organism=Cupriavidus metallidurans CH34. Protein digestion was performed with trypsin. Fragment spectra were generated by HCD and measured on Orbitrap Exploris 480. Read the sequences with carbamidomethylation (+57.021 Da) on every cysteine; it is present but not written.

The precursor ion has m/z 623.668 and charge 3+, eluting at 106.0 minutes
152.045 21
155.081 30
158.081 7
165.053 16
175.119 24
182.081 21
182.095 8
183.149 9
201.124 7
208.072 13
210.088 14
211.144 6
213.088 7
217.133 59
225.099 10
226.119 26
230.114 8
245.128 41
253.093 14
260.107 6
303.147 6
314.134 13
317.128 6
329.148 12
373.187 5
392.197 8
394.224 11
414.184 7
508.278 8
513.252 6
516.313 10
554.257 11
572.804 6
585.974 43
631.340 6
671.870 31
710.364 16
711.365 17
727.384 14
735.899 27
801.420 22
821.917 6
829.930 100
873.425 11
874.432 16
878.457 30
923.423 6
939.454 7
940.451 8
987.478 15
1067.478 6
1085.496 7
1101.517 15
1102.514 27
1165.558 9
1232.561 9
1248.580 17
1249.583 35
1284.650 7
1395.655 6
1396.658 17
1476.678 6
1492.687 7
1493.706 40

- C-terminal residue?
  Arginine, R.

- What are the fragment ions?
  175.12: y1 +R; 516.31: y4 +LVE; 631.34: y5 +D; 394.22: y6^2 +R; 508.28: y8^2 +LD; 572.80: y9^2 +E; 671.87: y11^2 +VV; 735.90: y12^2 +Q; 801.42: y13^2 +M; 829.93: y14^2 +G; 878.46: y15^2 +P; 585.97: y15^3; 211.14: b2 +LP; 727.38: y12-NH3^2; 183.15: a2; 317.13: internal GMQ; 414.18: internal PGMQ; 513.25: internal PGMQV

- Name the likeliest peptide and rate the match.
  * LPGMQVVELDRDLVER: 99%